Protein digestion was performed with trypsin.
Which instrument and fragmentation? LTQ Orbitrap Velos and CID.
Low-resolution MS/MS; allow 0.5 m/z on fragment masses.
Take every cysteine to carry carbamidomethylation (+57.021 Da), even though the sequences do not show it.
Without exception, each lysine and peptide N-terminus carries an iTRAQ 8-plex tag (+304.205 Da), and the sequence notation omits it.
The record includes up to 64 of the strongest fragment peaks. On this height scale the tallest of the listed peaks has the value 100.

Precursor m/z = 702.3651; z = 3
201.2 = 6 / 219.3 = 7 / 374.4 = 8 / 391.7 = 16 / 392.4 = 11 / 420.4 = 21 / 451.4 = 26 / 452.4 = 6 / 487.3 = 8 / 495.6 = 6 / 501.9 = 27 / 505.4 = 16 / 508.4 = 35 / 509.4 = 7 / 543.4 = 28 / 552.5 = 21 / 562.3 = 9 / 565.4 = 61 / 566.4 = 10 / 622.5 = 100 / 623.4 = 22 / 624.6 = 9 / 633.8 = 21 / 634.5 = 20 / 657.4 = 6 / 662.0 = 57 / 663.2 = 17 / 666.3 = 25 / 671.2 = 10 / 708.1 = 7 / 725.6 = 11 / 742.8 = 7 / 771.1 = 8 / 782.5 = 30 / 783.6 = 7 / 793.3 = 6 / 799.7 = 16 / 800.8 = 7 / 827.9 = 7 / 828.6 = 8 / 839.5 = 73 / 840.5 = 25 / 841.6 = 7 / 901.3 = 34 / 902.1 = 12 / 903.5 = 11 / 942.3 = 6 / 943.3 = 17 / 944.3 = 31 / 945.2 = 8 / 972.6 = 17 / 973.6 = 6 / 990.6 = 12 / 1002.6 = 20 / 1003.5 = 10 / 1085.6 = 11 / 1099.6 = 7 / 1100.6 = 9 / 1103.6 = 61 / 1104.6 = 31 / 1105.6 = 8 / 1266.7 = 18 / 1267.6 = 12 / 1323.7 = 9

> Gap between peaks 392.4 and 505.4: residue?
Here the gap is 113.0, a match for leucine or isoleucine (L/I) with its residue mass of 113.1.

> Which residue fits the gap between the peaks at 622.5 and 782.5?
Peak-to-peak difference 160.0; matches cysteine (C) with carbamidomethylation, residue mass 160.0.

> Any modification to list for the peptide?
No, none to report.

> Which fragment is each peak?
451.4: y1, 508.4: y2, 565.4: y3, 622.5: y4, 782.5: y5, 391.7: y5 2+, 839.5: y6, 420.4: y6 2+, 1002.6: y7, 501.9: y7 2+, 708.1: y11 2+, 392.4: b1, 505.4: b2, 562.3: b3, 903.5: b6, 990.6: b7, 1103.6: b8, 552.5: b8 2+, 1266.7: b9, 633.8: b9 2+, 1323.7: b10, 771.1: b12 2+, 799.7: b13 2+, 827.9: b14 2+, 972.6: b7-H2O, 1085.6: b8-H2O, 543.4: b8-H2O 2+, 452.4: y1 isotope, 509.4: y2 isotope, 566.4: y3 isotope, 623.4: y4 isotope, 783.6: y5 isotope, 840.5: y6 isotope, 973.6: b7-H2O isotope, 1003.5: y7 isotope, 1104.6: b8 isotope, 1267.6: b9 isotope

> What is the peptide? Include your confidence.
SIGEPDSLYGCGGGK (very high)

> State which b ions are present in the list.
b1, b2, b3, b6, b7, b8, b9, b10, b12, b13 and b14.